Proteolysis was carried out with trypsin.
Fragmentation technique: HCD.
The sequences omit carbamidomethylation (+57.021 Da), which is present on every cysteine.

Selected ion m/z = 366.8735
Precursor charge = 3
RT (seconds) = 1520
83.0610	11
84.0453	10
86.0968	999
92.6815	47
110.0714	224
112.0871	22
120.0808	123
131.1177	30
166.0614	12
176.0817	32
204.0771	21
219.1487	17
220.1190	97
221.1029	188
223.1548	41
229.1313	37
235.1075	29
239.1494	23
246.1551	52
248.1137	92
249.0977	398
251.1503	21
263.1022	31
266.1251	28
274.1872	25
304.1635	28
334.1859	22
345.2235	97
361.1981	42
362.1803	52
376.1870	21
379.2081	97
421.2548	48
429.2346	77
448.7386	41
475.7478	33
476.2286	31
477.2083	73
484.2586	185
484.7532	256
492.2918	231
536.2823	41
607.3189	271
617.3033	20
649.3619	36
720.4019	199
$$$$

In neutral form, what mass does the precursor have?
1097.599 Da, the result of (m/z minus 1.00728) times 3.

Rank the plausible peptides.
LQHIDFVRA (confidence 99%)

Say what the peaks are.
86.0968  Imm-L/I
607.3189  b5
484.7532  y8-17^2
492.2918  b4
110.0714  Imm-H
720.4019  y6
484.2586  y8-18^2
120.0808  Imm-F
379.2081  b3
345.2235  y3
429.2346  y7^2
246.1551  y2
362.1803  b3-17
361.1981  p-17^3
223.1548  int(HI-28)
229.1313  y2-17
263.1022  int(DF)
235.1075  int(DF-28)
266.1251  int(QH)
304.1635  b5^2
112.0871  Imm-R-17
251.1503  int(HI)
376.1870  int(IDF)
84.0453  Imm-Q-17

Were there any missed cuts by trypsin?
n = 1; after R8.